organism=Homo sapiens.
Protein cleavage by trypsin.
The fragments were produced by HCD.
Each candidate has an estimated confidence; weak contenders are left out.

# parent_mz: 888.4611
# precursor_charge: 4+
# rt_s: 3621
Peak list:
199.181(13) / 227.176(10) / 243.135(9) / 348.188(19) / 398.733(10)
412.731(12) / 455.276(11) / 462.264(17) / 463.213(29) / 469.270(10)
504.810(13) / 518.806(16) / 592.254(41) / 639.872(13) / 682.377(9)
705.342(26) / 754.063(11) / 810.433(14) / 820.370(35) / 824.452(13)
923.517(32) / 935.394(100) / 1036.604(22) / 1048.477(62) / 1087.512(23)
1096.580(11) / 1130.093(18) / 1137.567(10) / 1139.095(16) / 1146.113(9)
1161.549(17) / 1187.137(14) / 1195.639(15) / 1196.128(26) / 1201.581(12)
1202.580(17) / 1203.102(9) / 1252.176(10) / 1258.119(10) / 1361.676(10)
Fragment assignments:
- y3 +NSK, 348.188
- y4 +D, 463.213
- y5 +E, 592.254
- y6 +I, 705.342
- y7 +D, 820.370
- y8 +D, 935.394
- y9 +I, 1048.477
- y10 +L, 1161.549
- y12 +SL, 1361.676
- y19(2+), 1087.512
- y21(2+) +EV, 1201.581
- y22(2+) +I, 1258.119
- b6, 682.377
- b7 +Q, 810.433
- b8 +I, 923.517
- b8(2+), 462.264
- b9 +I, 1036.604
- b9(2+), 518.806
- b11(2+) +IE, 639.872
- b20(2+), 1139.095
- b21(2+) +L, 1195.639
- b22(2+) +L, 1252.176
- b20-H2O(2+), 1130.093
- b21-NH3(2+), 1187.137
- int(II-CO), 199.181
- int(II), 227.176
- int(IE), 243.135
Putative peptide: VPEDKLQIIIEVTEM[+15.9949]LHNASLLIDDIEDNSK
Assignment confidence: confident
Modifications: oxidation on M15 | Formula: C154H256N38O55S | Intensity explained: 79% | Backbone bonds with an ion: 17 of 30 | Source protein: Geranylgeranyl pyrophosphate synthase (GGPS1, O95749) | Protein positions: 41-71 | Organism: Homo sapiens | Neutral mass: 3549.815 Da